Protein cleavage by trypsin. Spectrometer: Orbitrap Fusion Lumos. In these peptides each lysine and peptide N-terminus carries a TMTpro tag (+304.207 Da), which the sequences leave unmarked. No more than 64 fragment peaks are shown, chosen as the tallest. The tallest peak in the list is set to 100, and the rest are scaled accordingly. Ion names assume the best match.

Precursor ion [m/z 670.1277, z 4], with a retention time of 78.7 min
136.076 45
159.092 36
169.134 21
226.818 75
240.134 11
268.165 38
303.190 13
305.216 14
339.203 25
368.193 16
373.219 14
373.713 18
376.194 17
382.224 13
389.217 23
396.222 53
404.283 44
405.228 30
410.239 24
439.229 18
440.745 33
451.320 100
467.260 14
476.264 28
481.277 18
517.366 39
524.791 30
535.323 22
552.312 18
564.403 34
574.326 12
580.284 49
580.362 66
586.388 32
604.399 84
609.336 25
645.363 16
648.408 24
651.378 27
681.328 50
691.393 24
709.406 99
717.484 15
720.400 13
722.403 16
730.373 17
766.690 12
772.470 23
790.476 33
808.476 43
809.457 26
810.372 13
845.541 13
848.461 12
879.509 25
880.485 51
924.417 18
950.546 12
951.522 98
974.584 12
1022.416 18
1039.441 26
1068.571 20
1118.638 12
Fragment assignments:
159.092 immonium W
240.134 internal AAP
268.165 internal APV
305.216 intact tag
339.203 internal AAPV
410.239 internal PVAAA
451.320 y1
467.260 y6-NH3(2+)
481.277 internal PVAAAA
552.312 b2
580.362 y2
651.378 b3
691.393 y3-H2O
709.406 y3
720.400 b4-H2O
808.476 y4
879.509 y5
880.485 b6
950.546 y6
951.522 b7
1118.638 y8
ID: W[Trp->Kynurenin]GVSAAAPVAAAAAGPAAAVEEK
Reliability: very likely, 90%
PTMs: oxidation to kynurenine on W1; Elemental formula: C107[13C]14H195N27[15N]4O36; Theoretical neutral mass: 2676.4732 Da; Precursor error: +3.2 ppm; Explained intensity: 40%; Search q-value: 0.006; Protein: Large ribosomal subunit protein bL12 (rplL, Q6MJ06); Position in protein: 31-53; Protein's organism: Bdellovibrio bacteriovorus; Stretches of unproven order: W1-G2, S4-A6, P8-G15, P16-A17